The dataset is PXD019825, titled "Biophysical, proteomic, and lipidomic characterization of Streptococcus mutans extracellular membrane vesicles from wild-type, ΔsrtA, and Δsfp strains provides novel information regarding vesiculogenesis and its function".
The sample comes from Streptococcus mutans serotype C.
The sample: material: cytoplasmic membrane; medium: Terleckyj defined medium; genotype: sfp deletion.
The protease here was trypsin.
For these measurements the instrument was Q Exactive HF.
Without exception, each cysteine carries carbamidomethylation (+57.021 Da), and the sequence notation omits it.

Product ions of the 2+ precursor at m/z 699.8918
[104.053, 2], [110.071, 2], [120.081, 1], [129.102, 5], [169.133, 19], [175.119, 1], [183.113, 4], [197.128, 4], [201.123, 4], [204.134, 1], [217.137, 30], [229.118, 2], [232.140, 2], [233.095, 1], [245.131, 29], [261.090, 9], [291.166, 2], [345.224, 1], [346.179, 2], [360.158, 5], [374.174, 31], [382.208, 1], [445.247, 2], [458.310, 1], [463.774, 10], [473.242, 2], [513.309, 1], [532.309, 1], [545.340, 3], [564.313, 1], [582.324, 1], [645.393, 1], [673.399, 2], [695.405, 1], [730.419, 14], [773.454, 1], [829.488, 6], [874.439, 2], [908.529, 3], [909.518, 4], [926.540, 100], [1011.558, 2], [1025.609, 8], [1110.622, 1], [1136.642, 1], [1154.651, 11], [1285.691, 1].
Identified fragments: Imm-M 104.053 | VP-CO internal 169.133 | y1 175.119 | SL-H2O internal 183.113 | VP internal 197.128 | SL internal 201.123 | a2 217.137 | EV internal 229.118 | y2 232.140 | ME-CO internal 233.095 | b2 245.131 | ME internal 261.090 | y3 345.224 | a3 346.179 | MEV internal 360.158 | b3 374.174 | PVGQ internal 382.208 | a4 445.247 | y4 458.310 | y9^2 463.774 | b4 473.242 | y10^2 513.309 | y5 545.340 | PVGQSL internal 582.324 | y6 673.399 | y7 730.419 | y8 829.488 | y9-H2O 908.529 | y9-NH3 909.518 | y9 926.540 | y10 1025.609 | y11-H2O 1136.642 | y11 1154.651 | y12 1285.691
First choice: IMEVPVGQSLIGR
How sure: 99%
Modified residues: none
Monoisotopic mass: 1397.7701 Da
Intensity explained: 93%
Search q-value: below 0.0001
Protein match: ATP synthase subunit alpha (atpA, P95787)
Protein positions: 94-106
Organism: Streptococcus mutans
Residues the ladder does not order: none